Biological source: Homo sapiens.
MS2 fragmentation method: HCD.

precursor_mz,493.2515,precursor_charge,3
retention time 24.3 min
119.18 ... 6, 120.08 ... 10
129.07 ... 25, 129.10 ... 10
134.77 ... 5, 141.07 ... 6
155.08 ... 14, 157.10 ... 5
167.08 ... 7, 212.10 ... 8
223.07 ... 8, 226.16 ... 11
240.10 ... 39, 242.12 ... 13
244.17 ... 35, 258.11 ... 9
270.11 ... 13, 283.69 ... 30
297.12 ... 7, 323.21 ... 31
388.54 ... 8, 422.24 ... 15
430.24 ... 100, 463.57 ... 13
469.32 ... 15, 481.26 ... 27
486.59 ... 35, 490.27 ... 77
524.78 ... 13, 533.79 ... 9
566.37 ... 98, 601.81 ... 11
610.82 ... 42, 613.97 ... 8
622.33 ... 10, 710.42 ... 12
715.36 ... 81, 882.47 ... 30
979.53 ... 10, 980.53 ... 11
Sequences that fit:
1. EQGPSPGDGSPPKPK | near certain, 99%
Error: +8.0 ppm | Intensity explained: 63% | Backbone bonds with an ion: 9 of 14 | Source protein: Rho GTPase-activating protein 17 (ARHGAP17, Q68EM7) | Protein positions: 566-580 | Organism: Homo sapiens
Identified fragments:
y5+ 566.37
y10++ 490.27
y13++ 610.82
b2-H2O+ 240.10
y2+ 244.17
int PPK 323.21
y5++ 283.69
y9+ 882.47
y10-H2O++ 481.26
y4+ 469.32
int GP 155.08
y11-H2O++ 524.78
int PGD 270.11
int GPS 242.12
y7+ 710.42
y2-H2O+ 226.16
y13-H2O++ 601.81
y10+ iso1 980.53
y1-H2O+ 129.10
y10+ 979.53
b2+ 258.11
y11++ 533.79
y12+++ 388.54
b3-H2O+ 297.12